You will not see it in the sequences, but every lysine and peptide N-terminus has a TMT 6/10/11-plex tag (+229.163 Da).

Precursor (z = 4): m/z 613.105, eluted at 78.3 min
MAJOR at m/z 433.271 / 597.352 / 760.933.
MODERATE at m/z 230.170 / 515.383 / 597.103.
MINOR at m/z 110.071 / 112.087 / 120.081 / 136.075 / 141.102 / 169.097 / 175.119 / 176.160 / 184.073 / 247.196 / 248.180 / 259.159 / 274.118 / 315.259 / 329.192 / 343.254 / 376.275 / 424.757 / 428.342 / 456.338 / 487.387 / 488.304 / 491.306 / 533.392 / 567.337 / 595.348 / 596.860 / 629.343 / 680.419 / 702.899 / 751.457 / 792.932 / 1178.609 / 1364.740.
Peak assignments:
mz,ion
112.087,R-NH3 immonium
141.102,internal PA-CO
169.097,internal PA
175.119,y1
230.170,intact tag
315.259,a1
329.192,y3
343.254,b1
424.757,y8-NH3²⁺
428.342,a2
433.271,y8²⁺
456.338,b2
567.337,y5-NH3
596.860,y11²⁺
597.103,prec-CH4SO⁴⁺
597.352,prec-CH4SO⁴⁺+i
629.343,b9²⁺
680.419,y6-NH3
702.899,y13²⁺
751.457,y7-NH3
792.932,b12²⁺
Putative peptide: IIM(ox)ATNRPDVLDPALVRPGR [90%]
PTMs: oxidation on M3 | Explained intensity: 71% | Bonds covered: 7 of 19 | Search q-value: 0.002 | Protein: 26S protease regulatory subunit 10B, putative (PF3D7_1306400, Q8IEQ1) | Location: 279-298 | Organism: Plasmodium falciparum | Measured neutral mass: 2448.391 Da

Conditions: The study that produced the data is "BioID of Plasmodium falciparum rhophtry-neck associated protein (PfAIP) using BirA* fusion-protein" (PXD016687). Origin (species): Plasmodium falciparum. Recorded for this sample: material: schizont-infected erythrocytes; genotype: PfAIP-2xFKBP-GFP with mCherry-FRB-BirA* ligase; extract: streptavidin enrichment of biotinylated proteins; method: TMT labelling, nanoLC-MS/MS Q Exactive Plus, positive DDA; mixed samples: rapalog-treated and untreated. enzyme=trypsin.